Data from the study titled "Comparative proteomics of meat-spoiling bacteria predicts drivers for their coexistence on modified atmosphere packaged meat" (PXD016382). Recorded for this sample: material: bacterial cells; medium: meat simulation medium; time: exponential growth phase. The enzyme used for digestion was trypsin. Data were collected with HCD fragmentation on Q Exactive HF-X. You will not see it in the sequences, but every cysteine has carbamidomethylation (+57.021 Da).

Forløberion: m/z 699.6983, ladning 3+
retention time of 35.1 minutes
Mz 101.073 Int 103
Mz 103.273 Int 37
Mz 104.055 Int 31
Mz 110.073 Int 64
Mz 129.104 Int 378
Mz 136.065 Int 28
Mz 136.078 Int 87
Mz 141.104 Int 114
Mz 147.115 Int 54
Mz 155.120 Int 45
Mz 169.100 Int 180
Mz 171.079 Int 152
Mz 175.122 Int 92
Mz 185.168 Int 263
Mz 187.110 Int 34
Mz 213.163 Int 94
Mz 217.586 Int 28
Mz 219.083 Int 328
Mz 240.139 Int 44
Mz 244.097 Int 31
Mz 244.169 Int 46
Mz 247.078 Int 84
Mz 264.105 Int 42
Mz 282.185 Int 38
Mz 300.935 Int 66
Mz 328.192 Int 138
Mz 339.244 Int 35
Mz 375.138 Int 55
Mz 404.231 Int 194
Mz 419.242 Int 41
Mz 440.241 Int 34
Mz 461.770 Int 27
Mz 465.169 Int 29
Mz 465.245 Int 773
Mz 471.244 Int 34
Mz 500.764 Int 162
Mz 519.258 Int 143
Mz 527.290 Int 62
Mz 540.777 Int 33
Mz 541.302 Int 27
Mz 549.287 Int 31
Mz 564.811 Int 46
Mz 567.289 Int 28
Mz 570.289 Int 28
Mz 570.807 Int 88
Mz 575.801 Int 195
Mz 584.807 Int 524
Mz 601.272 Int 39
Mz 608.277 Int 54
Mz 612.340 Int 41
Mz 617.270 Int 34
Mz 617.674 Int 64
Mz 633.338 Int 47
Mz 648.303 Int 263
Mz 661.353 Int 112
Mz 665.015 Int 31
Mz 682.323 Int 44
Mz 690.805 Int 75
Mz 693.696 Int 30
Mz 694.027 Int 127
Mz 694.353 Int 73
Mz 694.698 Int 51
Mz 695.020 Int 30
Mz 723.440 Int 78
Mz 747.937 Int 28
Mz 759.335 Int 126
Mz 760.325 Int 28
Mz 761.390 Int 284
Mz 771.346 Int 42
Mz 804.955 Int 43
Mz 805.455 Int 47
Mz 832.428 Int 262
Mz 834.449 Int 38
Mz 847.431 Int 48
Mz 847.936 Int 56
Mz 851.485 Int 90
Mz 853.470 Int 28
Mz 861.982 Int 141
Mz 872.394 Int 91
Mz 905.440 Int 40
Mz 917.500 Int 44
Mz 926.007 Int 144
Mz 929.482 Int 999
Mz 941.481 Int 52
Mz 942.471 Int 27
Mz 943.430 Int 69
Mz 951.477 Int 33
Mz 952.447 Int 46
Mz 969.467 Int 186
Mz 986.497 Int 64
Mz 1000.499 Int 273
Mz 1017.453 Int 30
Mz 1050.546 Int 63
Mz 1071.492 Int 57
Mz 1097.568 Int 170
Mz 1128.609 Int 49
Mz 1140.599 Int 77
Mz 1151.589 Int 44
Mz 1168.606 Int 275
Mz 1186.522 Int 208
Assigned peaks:
y1: 175.12
y3: 404.23
y4: 519.26
y5: 648.30
y6: 761.39
y7: 832.43
y8: 929.48
y8++: 465.25
y9++: 500.76
y10: 1128.61
y10++: 564.81
y13++: 747.94
y14++: 804.96
y15++: 861.98
y16++: 926.01
y16+++: 617.67
y17+++: 661.35
b2: 247.08
b3: 375.14
b6: 759.34
b8: 969.47
b9: 1097.57
b9++: 549.29
b10: 1168.61
b10++: 584.81
b11++: 633.34
b15++: 847.43
y15-NH3++: 853.47
y16-NH3++: 917.50
b8-NH3: 952.45
b9-NH3++: 540.78
b10-NH3: 1151.59
b10-H2O++: 575.80
a2: 219.08
a8: 941.48
prec-H2O+++: 693.70
prec-NH3+++: 694.03
int(AP-CO): 141.10
int(AP): 169.10
int(APA): 240.14
int(DQ): 244.10
int(PAL): 282.19
int(PIK): 339.24
immonium Q: 101.07
immonium M: 104.06
y14++ isotope: 805.46
b15++ isotope: 847.94
Call: DMQNNRPIKAPALEDQTR
P(correct): 99%
Molecular formula: C86H145N29O30S
Theoretical neutral mass: 2096.0433 Da
Error: +14.2 ppm
Backbone bonds with an ion: 15 of 17
Measured neutral mass: 2096.073 Da
Order not fixed by the main ion series: P7-I8, Q16-T17